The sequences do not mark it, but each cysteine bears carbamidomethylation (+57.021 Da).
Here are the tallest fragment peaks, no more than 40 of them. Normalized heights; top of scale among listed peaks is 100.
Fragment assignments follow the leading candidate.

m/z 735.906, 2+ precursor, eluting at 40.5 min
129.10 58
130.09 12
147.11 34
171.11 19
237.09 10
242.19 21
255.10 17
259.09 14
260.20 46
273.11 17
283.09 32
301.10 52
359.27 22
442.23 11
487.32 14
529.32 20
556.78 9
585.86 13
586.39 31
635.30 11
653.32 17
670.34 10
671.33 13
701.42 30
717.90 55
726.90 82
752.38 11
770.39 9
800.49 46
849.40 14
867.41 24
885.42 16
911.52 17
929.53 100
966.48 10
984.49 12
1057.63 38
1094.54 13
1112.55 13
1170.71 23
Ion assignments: 147.11 y1 +K, 260.20 y2 +L, 359.27 y3 +V, 487.32 y4 +Q, 586.39 y5 +V, 701.42 y6 +D, 800.49 y7 +V, 929.53 y8 +E, 1057.63 y9 +K, 529.32 y9²⁺, 1170.71 y10 +L, 585.86 y10²⁺, 301.10 b2 +(+42.01)-EE, 671.33 b5 +LKE, 770.39 b6 +V, 885.42 b7 +D, 984.49 b8 +V, 1112.55 b9 +Q, 556.78 b9²⁺, 129.10 y1-H2O, 130.09 y1-NH3, 242.19 y2-H2O, 911.52 y8-H2O, 283.09 b2-H2O, 653.32 b5-H2O, 752.38 b6-H2O, 867.41 b7-H2O, 966.48 b8-H2O, 1094.54 b9-H2O, 273.11 a2, 726.90 prec-H2O²⁺, 442.23 int VDVQ
Assignment: (+42.01)-EELKEVDVQVLK
Posterior probability: 75%
Other contenders: none of these (25%)

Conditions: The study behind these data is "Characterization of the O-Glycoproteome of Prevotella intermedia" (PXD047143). Organism of origin: Prevotella intermedia ATCC 25611 = DSM 20706. Conditions of this sample: strain: ATCC 25611. For digestion, trypsin was used. Acquired on Orbitrap Fusion Lumos.